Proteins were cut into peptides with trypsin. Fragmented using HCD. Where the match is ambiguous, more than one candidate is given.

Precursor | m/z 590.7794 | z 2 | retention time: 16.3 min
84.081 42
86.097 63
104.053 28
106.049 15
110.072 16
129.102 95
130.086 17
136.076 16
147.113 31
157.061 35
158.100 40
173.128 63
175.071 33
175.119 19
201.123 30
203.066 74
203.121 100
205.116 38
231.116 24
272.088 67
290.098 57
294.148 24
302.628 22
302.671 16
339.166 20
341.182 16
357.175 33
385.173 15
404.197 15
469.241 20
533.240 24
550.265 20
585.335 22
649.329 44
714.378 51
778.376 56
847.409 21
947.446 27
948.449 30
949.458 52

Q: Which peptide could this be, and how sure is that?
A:
#1 SDSIEVQQM[+15.9949]K (99%)

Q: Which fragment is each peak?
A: 147.11: y1; 294.15: y2; 550.27: y4; 649.33: y5; 778.38: y6; 203.07: b2; 290.10: b3; 129.10: y1-H2O; 130.09: y1-NH3; 404.20: y3-H2O; 533.24: y4-NH3; 585.34: y5-CH4SO; 714.38: y6-CH4SO; 272.09: b3-H2O; 385.17: b4-H2O; 175.07: a2; 339.17: int(EVQ-H2O); 357.18: int(EVQ); 84.08: immonium K-NH3; 86.10: immonium L/I; 104.05: immonium M

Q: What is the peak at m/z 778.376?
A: m/z 778.376 is due to y6, that is, the last 6 residues (EVQQMK), charge 1+.